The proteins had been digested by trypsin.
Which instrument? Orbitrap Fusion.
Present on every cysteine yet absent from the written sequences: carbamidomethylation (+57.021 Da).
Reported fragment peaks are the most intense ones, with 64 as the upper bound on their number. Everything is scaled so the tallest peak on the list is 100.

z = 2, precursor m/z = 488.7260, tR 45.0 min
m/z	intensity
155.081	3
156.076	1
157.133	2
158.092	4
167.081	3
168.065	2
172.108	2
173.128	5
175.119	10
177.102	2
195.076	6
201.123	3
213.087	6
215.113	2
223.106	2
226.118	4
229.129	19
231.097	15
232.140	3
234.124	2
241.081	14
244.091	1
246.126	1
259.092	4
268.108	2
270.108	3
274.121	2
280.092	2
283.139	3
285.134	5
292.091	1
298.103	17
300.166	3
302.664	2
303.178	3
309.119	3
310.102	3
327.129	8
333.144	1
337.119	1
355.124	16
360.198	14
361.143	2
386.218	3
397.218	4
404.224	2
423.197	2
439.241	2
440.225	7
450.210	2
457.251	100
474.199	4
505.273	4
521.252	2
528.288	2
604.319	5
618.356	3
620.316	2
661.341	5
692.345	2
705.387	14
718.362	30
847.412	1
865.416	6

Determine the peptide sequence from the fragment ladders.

Since the precursor at m/z 488.7260 has charge 2+, its neutral mass is 975.437 Da.

y ladder, starting at 19.018 for water plus a proton, read from the C-terminus:
y1 175.119: +156.101 = R
y2 232.140: +57.021 = G
y3 303.178: +71.038 = A
y4 360.198: +57.020 = G
y5 457.251: +97.053 = P
y6 604.319: +147.068 = F
y7 661.341: +57.022 = G
y8 718.362: +57.021 = G
y9 847.412: +129.050 = E
MH+ - last y ion: 129.03 = E

Sequence matched: EEGGFPGAGR (theoretical mass 975.441 Da).

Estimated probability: 99%
Fragment ions:
155.08,int. PG
158.09,y1-NH3+
175.12,y1+
215.11,y2-NH3+
226.12,int. PGA
229.13,y5++
231.10,a2+
232.14,y2+
241.08,b2-H2O+
244.09,int. EGG
259.09,b2+
283.14,int. PGAG
298.10,b3-H2O+
302.66,y6++
303.18,y3+
355.12,b4-H2O+
360.20,y4+
440.23,y5-NH3+
457.25,y5+
604.32,y6+
661.34,y7+
718.36,y8+
847.41,y9+